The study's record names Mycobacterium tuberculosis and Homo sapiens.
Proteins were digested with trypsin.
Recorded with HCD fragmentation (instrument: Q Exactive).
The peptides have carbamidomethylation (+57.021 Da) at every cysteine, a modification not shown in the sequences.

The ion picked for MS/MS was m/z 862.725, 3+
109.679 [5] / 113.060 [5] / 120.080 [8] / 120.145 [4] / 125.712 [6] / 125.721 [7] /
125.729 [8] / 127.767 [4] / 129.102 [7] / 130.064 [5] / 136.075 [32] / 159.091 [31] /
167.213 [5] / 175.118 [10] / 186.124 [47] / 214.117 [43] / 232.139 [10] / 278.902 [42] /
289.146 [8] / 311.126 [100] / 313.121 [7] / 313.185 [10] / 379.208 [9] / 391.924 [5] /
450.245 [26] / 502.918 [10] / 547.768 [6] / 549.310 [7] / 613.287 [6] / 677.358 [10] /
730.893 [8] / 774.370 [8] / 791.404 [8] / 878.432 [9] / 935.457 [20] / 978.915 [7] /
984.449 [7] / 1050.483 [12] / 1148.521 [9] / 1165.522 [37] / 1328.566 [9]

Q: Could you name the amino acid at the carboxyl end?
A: The residue is arginine (R).

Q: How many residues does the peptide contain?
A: 23 residues long.

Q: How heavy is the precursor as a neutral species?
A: Subtract 1.00728 from the m/z and multiply the result by 3: 2585.153 Da.

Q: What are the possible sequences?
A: {"NVVDGQPFTNWYDN[+0.9840]GSNQVAFGR": "confident, 99%"}

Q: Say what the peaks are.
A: {"immonium F": 120.08, "immonium Y": 136.08, "immonium W": 159.09, "y1": 175.12, "a2": 186.12, "b2": 214.12, "y2": 232.14, "b3": 313.19, "y3": 379.21, "y4": 450.25, "y5": 549.31, "b6": 613.29, "y6": 677.36, "y7-NH3": 774.37, "y7": 791.40, "y8": 878.43, "y9": 935.46, "y17-NH3 2+": 978.92, "y10": 1050.48, "y11": 1165.52, "y12": 1328.57}

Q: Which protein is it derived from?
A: Pancreatic alpha-amylase (AMY2A, P04746, Homo sapiens), residues 414 to 436 (other genes whose proteins hold it: 2).